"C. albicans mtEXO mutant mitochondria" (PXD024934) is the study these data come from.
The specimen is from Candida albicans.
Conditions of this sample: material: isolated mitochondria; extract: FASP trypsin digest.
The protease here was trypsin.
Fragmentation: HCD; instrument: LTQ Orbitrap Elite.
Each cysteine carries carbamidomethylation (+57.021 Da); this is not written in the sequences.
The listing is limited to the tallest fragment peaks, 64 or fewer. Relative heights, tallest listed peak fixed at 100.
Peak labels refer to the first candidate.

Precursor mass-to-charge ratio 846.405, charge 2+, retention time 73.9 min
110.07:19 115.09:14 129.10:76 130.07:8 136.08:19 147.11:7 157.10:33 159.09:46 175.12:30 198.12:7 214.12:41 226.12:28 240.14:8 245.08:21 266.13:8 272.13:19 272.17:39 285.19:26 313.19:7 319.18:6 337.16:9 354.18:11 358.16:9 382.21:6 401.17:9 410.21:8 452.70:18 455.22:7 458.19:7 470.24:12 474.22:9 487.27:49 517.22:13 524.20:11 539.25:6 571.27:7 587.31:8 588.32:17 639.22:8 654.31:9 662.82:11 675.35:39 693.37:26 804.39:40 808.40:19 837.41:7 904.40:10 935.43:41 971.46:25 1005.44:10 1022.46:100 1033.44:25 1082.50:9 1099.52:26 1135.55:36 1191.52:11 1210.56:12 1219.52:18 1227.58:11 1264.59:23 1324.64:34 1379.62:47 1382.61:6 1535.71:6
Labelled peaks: y1 = 175.12, y5 = 487.27, y6 = 588.32, y7 = 675.35, y8 = 804.39, y9 = 935.43, y10 = 1022.46, y11 = 1135.55, y12 = 1264.59, y13 = 1379.62, y15 = 1535.71, b2 = 157.10, b3 = 214.12, b4 = 313.19, y5-NH3 = 470.24, y10-NH3 = 1005.44, b5-H2O = 410.21, b6-H2O = 539.25, a2 = 129.10, a4 = 285.19, internal-PAG = 226.12, internal-DE = 245.08, internal-GVD = 272.13, internal-DEL = 358.16, internal-GVDE = 401.17
Peptide: GVGVDELSMESTPAGSR
Reliability: confident, 99%
PTMs: none | Elemental formula: C68H114N20O28S | Matched intensity: 57% | Bonds covered: 12 of 16 | Species: Candida albicans | Measured neutral mass: 1690.795 Da